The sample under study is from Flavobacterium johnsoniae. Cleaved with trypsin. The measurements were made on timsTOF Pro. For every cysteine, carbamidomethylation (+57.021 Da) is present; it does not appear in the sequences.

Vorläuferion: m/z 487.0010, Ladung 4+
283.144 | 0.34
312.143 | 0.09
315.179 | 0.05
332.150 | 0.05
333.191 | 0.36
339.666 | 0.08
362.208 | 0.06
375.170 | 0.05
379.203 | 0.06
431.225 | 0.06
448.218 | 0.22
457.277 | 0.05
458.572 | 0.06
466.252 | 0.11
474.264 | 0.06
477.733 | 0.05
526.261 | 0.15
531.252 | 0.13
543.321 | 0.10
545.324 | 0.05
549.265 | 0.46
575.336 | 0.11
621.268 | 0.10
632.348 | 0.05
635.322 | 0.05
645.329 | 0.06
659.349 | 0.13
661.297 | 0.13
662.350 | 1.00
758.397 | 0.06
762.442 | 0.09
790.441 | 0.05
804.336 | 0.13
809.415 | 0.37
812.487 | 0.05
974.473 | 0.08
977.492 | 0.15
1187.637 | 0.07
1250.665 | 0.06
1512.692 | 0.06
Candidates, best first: unassigned